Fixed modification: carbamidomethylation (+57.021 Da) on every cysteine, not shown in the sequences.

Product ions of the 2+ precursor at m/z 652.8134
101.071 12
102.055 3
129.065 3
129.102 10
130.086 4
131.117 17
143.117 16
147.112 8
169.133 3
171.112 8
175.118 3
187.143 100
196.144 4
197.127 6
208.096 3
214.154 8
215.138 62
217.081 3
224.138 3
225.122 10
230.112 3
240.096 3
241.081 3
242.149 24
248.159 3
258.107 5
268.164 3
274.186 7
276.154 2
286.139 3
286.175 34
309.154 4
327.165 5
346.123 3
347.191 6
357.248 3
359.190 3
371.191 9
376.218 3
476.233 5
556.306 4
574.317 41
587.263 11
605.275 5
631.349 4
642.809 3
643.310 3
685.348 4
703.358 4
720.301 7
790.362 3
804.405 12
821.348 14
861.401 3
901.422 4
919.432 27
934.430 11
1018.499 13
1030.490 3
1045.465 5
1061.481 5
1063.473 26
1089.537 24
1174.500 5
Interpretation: IQELTDEEAEK [0.99]
Mods: none
Formula: C54H89N13O24
Bond coverage: 9 of 10
Protein match: Nuclear migration protein nudC (NUDC, A0A671UTP3)
Position in protein: 104-114
Protein's organism: Sparus aurata
Precursor neutral mass: 1303.612 Da
Fragment assignments: 147.112 -> y1 | 276.154 -> y2 | 347.191 -> y3 | 476.233 -> y4 | 605.275 -> y5 | 720.301 -> y6 | 821.348 -> y7 | 934.430 -> y8 | 1063.473 -> y9 | 242.149 -> b2 | 371.191 -> b3 | 129.102 -> y1-H2O | 130.086 -> y1-NH3 | 587.263 -> y5-H2O | 1045.465 -> y9-H2O | 1174.500 -> y10-NH3 | 224.138 -> b2-H2O | 225.122 -> b2-NH3 | 214.154 -> a2 | 346.123 -> int TDE | 101.071 -> imm Q | 102.055 -> imm E

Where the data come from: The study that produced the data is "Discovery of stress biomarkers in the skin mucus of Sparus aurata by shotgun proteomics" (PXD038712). Species: Sparus aurata. Recorded for this sample: material: skin mucus; treatment: hypoxia. Digest: trypsin. Source instrument: Q Exactive.